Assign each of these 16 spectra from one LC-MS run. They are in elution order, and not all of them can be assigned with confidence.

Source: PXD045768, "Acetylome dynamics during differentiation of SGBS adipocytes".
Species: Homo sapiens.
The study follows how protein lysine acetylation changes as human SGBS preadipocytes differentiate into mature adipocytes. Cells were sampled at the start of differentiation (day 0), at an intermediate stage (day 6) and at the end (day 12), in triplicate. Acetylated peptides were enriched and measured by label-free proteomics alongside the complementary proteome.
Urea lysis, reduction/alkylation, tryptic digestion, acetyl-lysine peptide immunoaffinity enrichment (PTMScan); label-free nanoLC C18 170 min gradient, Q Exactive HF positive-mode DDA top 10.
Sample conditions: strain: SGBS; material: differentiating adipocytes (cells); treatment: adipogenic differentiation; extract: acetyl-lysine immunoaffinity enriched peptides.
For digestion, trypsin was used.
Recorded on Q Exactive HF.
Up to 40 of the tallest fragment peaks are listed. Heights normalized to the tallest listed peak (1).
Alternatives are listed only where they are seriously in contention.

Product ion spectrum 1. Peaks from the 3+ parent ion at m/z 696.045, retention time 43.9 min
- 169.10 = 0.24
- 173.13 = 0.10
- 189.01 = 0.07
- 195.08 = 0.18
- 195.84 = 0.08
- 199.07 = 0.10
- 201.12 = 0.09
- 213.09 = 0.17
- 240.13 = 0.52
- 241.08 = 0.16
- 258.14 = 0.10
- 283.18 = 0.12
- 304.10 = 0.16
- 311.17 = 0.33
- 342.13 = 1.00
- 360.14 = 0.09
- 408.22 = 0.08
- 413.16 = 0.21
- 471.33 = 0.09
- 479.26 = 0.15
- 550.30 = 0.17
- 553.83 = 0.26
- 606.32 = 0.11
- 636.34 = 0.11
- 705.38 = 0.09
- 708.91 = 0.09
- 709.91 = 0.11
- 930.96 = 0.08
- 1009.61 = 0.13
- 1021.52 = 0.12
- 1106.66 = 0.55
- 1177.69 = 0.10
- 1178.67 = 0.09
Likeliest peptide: (ac)-SETAPAAPAAAPPAEK(ac)APVKK - medium, 80%; or (ac)-SETAPAAPAAAPPAEKAPVK(ac)K - very low, 10%
Peak assignments for the first candidate:
mz,ion
471.33,y4
1009.61,y9
1106.66,y10
553.83,y10++
1177.69,y11
360.14,b3
241.08,b2-H2O
342.13,b3-H2O
413.16,b4-H2O
169.10,internal AP
240.13,internal APA
311.17,internal APAA
408.22,internal PAAPA
479.26,internal PAAPAA
636.34,internal PPAEK(ac)A

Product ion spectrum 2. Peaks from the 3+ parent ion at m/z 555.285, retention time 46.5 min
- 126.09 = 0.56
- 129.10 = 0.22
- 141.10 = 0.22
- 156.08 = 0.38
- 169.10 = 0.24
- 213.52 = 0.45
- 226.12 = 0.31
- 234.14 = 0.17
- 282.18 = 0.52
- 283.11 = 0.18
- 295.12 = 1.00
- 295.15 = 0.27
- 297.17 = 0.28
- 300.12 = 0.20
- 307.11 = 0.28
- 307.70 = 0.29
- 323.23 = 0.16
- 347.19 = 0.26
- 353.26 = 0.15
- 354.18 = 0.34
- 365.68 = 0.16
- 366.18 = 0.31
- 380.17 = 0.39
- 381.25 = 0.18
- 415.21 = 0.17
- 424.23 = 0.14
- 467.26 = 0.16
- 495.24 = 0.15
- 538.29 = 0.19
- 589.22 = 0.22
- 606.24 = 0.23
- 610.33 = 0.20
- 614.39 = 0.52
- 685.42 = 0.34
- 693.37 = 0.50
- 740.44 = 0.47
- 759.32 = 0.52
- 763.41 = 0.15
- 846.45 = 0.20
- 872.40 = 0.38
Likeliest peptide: C(cam)GAHYK(ac)LVPQQLAH - fairly high, 90%
Peak assignments:
mz,ion
156.08,y1
693.37,y6
347.19,y6++
589.22,b5
295.12,b5++
759.32,b6
380.17,b6++
872.40,b7
226.12,y4-NH3++
354.18,internal PQQ
467.26,internal PQQL
126.09,immonium K(ac)-NH3

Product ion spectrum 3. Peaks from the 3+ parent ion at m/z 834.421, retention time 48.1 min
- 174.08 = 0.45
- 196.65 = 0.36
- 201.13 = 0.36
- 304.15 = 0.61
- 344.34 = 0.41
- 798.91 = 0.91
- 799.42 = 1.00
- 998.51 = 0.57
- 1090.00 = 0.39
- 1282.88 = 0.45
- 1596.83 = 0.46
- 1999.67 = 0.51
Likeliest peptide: GC(cam)FQAEIVPVTTTVHDDKGTK(ac)R - very low, 30%; or GC(cam)FQAEIVPVTTTVHDDK(ac)GTKR - very low, 30%
Peak assignments for the first candidate:
mz,ion
998.51,y8
1596.83,y14
798.91,y14++

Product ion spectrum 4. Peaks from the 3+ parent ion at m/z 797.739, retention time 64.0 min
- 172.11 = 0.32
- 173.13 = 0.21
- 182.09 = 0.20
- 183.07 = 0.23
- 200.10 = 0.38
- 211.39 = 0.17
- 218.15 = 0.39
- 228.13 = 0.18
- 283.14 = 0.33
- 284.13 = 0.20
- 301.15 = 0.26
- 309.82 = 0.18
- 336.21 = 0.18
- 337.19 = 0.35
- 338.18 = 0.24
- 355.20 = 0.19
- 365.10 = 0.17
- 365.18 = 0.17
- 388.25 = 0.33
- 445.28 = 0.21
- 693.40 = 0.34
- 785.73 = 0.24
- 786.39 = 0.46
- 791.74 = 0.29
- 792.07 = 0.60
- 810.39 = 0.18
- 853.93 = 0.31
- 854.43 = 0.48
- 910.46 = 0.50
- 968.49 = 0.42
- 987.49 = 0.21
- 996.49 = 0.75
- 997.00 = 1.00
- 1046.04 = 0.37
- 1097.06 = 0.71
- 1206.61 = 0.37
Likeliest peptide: QATVGDINTERPGMLDFTGK(ac)AK - fairly high, 90%
Peak assignments:
mz,ion
218.15,y2
388.25,y3
445.28,y4
693.40,y6
1206.61,y11
853.93,y15++
910.46,y16++
996.49,y18++
1046.04,y19++
200.10,b2
301.15,b3
987.49,y18-H2O++
182.09,b2-H2O
183.07,b2-NH3
283.14,b3-H2O
284.13,b3-NH3
172.11,a2
791.74,prec-H2O+++
792.07,prec-NH3+++
228.13,internal IN
854.43,y15++ M+1
997.00,y18++ M+1

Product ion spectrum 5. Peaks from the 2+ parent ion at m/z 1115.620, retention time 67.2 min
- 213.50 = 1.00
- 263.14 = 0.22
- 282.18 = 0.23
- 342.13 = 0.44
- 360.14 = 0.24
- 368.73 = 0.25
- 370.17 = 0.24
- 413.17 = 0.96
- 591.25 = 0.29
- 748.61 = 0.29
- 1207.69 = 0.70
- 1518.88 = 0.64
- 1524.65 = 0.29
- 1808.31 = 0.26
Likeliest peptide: (ac)-SETAPLAPTIPAPAEK(ac)TPVKK - very low, 35%; or (ac)-SETAPLAPTIPAPAEKTPVK(ac)K - very low, 20%; or (ac)-SETAPLAPTIPAPAEKTPVKK(ac) - very low, 5%
Peak assignments for the first candidate:
mz,ion
1207.69,y11
1518.88,y14
360.14,b3
342.13,b3-H2O
413.17,b4-H2O
282.18,internal APL

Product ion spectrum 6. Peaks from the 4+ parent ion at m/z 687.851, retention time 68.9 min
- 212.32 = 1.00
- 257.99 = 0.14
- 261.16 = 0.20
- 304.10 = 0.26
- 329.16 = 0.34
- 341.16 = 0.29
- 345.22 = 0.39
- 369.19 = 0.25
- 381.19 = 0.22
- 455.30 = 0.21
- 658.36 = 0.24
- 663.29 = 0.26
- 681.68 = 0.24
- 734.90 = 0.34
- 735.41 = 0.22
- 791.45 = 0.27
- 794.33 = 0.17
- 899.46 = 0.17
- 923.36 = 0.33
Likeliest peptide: KLNVTEQEKIDK(ac)LMIEMDGTENK - medium, 65%; or KLNVTEQEK(ac)IDKLMIEMDGTENK - very low, 20%
Peak assignments for the first candidate:
mz,ion
261.16,y2
663.29,y6
794.33,y7
923.36,y8
455.30,b4
734.90,b12++
791.45,b13++

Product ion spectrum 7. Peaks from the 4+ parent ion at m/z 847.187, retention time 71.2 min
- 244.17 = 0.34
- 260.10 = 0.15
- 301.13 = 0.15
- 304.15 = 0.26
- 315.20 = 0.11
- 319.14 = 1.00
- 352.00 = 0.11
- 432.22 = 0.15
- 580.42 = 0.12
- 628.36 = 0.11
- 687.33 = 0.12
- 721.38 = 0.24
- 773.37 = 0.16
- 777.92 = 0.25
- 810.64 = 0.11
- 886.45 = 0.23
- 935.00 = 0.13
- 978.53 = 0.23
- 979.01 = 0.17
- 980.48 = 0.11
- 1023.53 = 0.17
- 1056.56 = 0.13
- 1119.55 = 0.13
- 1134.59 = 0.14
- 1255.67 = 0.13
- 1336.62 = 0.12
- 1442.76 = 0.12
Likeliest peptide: NGFIQSLKDDPSQSTNVLGEAKK(ac)LNESQAPK - medium, 80%; or NGFIQSLKDDPSQSTNVLGEAK(ac)KLNESQAPK - very low, 10%
Peak assignments for the first candidate:
mz,ion
244.17,y2
315.20,y3
773.37,y7
886.45,y8
1056.56,y9
628.36,y11++
721.38,y13++
777.92,y14++
935.00,y17++
978.53,y18++
1134.59,y21++
319.14,b3
432.22,b4
301.13,b3-H2O

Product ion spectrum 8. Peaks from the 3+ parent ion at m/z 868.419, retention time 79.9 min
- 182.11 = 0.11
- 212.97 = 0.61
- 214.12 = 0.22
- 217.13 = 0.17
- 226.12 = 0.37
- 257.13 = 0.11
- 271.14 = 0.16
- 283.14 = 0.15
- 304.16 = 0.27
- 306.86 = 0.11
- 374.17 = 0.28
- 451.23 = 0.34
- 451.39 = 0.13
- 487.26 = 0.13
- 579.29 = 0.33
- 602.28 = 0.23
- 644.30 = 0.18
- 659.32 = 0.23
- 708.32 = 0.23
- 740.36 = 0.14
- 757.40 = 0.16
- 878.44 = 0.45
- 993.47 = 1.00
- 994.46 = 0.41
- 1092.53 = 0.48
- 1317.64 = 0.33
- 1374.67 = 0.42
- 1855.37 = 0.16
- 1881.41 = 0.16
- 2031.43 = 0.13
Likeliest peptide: VGNPFELDTQQGPQVDK(ac)EQFER - high, 99%
Peak assignments:
mz,ion
304.16,y2
451.23,y3
226.12,y3++
579.29,y4
708.32,y5
878.44,y6
993.47,y7
1092.53,y8
1317.64,y10
659.32,y10++
1374.67,y11
271.14,b3
644.30,b6
757.40,b7
602.28,y9-NH3++
740.36,b7-NH3
257.13,internal QQ
283.14,internal QGP
374.17,internal PFE

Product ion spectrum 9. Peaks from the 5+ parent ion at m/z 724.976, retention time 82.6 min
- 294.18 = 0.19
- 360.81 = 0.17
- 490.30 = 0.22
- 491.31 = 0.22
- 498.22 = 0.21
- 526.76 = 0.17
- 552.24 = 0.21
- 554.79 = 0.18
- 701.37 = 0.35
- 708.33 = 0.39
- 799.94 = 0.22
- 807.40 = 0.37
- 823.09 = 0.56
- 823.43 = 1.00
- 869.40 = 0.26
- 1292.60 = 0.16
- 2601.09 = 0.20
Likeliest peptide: EGHEVVGVFTVPDK(ac)DGKADPLGLEAEKDGVPVFK - very low, 30%; or EGHEVVGVFTVPDKDGK(ac)ADPLGLEAEKDGVPVFK - very low, 30%
Peak assignments for the first candidate:
mz,ion
294.18,y2
490.30,y4
799.94,y15++
823.09,y23+++
552.24,b5
708.33,b7
807.40,b8
498.22,internal PDK(ac)D
823.43,y23+++ M+1

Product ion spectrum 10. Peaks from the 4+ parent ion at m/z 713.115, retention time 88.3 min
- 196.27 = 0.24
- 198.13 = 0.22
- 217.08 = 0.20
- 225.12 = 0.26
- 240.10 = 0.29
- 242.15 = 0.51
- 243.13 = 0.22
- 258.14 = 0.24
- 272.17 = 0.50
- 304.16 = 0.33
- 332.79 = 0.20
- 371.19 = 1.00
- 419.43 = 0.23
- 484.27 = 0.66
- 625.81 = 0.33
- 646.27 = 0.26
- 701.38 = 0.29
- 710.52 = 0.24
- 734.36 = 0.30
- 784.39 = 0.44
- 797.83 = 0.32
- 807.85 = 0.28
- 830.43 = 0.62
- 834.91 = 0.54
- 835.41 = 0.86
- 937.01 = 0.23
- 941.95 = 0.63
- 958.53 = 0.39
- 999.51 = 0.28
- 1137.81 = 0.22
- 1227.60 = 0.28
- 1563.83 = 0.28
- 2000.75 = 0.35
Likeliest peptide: IQEIIEQLDVTTSEYEKEK(ac)LNER - fairly high, 85%
Peak assignments:
mz,ion
304.16,y2
701.38,y5
830.43,y6
958.53,y7
784.39,y12++
834.91,y13++
941.95,y15++
242.15,b2
371.19,b3
484.27,b4
225.12,b2-NH3
243.13,internal EI
258.14,internal EK
835.41,y13++ M+1

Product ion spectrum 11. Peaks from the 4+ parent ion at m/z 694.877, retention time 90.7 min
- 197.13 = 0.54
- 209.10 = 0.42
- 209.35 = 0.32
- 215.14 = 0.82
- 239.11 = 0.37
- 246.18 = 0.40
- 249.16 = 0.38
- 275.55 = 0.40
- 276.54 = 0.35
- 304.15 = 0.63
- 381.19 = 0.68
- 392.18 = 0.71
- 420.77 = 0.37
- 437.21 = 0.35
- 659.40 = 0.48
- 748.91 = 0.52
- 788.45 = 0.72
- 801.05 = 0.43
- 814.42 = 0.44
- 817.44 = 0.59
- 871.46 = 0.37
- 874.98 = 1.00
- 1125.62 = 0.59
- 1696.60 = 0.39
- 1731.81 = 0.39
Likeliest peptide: LTLYDIAHTPGVAADLSHIETK(ac)AAVK - low, 60%
Peak assignments:
mz,ion
246.18,y2
659.40,y6
788.45,y7
1125.62,y10
874.98,y17++
215.14,b2
197.13,b2-H2O
209.10,internal AH
239.11,internal HT
392.18,internal LYD

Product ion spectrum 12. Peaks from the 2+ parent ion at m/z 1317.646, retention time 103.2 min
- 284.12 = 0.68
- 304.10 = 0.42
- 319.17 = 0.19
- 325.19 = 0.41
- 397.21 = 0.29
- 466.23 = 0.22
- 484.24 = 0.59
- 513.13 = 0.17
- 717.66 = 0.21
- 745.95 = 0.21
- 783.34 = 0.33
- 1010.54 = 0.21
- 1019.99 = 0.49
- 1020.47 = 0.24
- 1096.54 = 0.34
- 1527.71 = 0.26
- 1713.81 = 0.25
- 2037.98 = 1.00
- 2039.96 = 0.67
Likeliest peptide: LSPDAIPGK(ac)WTSQDSLLGMEFSGR - fairly high, 90%
Peak assignments:
mz,ion
319.17,y3
783.34,y7
1096.54,y10
1527.71,y14
1713.81,y15
2037.98,y18
484.24,b5
466.23,b5-H2O
284.12,internal PDA
325.19,internal PGK(ac)
397.21,internal PDAI

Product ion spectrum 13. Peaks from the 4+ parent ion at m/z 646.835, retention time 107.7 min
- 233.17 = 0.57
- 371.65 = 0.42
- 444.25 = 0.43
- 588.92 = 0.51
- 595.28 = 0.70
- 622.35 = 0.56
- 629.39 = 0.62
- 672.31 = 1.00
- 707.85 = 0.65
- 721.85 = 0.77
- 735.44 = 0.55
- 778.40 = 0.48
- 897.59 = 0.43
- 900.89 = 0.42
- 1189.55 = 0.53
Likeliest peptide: DLLVHWC(cam)HGAPGVIYMLIQAYK - fairly high, 90%
Peak assignments:
mz,ion
622.35,y5
735.44,y6
1189.55,b10
595.28,b10++
672.31,b12++
721.85,b13++
778.40,b14++

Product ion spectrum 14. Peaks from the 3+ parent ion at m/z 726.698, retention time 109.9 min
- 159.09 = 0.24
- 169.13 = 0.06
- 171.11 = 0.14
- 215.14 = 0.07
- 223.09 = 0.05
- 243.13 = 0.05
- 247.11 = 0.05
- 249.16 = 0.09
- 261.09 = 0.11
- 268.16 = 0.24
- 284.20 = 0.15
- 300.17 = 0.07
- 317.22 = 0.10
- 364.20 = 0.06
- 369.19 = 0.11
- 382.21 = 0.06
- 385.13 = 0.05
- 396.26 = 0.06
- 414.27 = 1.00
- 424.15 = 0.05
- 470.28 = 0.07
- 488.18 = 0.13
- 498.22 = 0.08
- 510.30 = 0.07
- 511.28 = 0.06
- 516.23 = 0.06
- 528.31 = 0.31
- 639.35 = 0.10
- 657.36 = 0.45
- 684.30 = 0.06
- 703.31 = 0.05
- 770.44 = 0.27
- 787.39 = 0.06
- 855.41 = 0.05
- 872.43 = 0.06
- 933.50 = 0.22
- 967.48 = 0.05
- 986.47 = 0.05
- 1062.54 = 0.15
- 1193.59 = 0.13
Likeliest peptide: GIIWGEDTLMEYLENPK(ac)K - high, 98%
Peak assignments:
mz,ion
317.22,y2
414.27,y3
528.31,y4
657.36,y5
770.44,y6
933.50,y7
1062.54,y8
1193.59,y9
171.11,b2
284.20,b3
470.28,b4
872.43,b8
396.26,y3-H2O
511.28,y4-NH3
639.35,y5-H2O
967.48,b9-H2O
215.14,internal TL
243.13,internal LE
261.09,internal ME
268.16,internal PK(ac)
300.17,internal IW
382.21,internal NPK(ac)
488.18,internal WGED
159.09,immonium W

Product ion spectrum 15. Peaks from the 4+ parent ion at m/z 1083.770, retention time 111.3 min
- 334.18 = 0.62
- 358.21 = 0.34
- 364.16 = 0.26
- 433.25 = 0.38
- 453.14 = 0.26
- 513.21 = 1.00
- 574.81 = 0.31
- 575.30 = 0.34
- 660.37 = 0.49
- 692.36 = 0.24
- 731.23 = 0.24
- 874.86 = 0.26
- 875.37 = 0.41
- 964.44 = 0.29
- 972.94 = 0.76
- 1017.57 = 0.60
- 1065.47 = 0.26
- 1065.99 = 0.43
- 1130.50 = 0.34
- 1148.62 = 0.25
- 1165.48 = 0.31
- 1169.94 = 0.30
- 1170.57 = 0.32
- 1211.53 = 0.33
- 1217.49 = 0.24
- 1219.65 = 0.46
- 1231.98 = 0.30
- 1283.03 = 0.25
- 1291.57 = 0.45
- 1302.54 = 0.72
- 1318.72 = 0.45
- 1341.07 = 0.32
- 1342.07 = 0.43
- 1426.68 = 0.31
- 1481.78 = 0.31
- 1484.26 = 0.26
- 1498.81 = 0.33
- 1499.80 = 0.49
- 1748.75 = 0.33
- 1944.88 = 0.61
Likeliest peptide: GLVDKFPLFMAVYK(ac)VC(cam)YEGQPVGEFIHC(cam)LQNHPEHM - fairly high, 90%
Peak assignments:
mz,ion
513.21,y4
1165.48,y9
1302.54,y10
1748.75,y14
1944.88,y16
972.94,y16++
1065.47,y18++
1211.53,y20++
1291.57,y21++
1341.07,y22++
660.37,b6
1017.57,b9
1148.62,b10
574.81,b10++
1219.65,b11
1318.72,b12
1481.78,b13
964.44,y16-NH3++
1283.03,y21-NH3++
334.18,internal YK(ac)
358.21,internal FPL
364.16,internal HPE
453.14,internal C(cam)YE

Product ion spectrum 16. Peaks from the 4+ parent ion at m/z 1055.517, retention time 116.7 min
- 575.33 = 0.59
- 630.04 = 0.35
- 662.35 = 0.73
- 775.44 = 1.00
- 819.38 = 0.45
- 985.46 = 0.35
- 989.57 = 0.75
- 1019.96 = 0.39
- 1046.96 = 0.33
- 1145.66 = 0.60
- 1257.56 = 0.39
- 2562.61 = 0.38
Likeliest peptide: ELEEQHGIHC(cam)NM(ox)TLLFSFAQAVAC(cam)AEAGVTLISPFVGR - low, 60%
Peak assignments:
mz,ion
575.33,y5
662.35,y6
775.44,y7
989.57,y9
1145.66,y11